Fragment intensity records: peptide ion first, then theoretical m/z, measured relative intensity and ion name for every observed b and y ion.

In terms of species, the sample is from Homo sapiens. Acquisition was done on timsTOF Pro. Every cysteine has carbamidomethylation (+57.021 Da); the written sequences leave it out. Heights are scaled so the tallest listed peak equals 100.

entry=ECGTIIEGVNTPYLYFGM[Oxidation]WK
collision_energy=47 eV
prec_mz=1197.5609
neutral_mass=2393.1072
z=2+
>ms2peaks
290.081 <71> [b2]
448.150 <57> [b4]
537.249 <86> [y4]
561.234 <55> [b5]
674.318 <63> [b6]
684.317 <100> [y5]
803.360 <44> [b7]
847.381 <56> [y6]
860.382 <49> [b8]
959.450 <24> [b9]
960.465 <41> [y7]
1073.493 <29> [b10]
1174.541 <52> [b11]
1220.581 <46> [y9]
1321.629 <26> [y10]
1435.672 <41> [y11]
END

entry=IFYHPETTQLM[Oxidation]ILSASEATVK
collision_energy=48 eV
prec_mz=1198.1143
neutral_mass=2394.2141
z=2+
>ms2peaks
347.229 <55> [y3]
418.266 <52> [y4]
424.223 <49> [b3]
547.309 <45> [y5]
561.282 <65> [b4]
634.341 <100> [y6]
792.410 <60> [y8]
888.425 <28> [b7]
1117.531 <27> [b9]
1230.615 <53> [b10]
1490.735 <12> [b12]
END

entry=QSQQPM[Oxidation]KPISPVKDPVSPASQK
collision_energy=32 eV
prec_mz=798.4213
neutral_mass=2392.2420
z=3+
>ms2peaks
344.156 <63> [b3]
472.215 <55> [b4]
528.788 <71> [y10^2]
530.293 <48> [y5]
617.325 <80> [y6]
626.848 <89> [y12^2]
669.348 <100> [b12^2]
670.364 <83> [y13^2]
716.303 <35> [b6]
790.909 <87> [b14^2]
813.446 <64> [y8]
928.473 <42> [y9]
961.524 <46> [y18^2]
1025.554 <46> [y19^2]
1677.953 <11> [y16]
END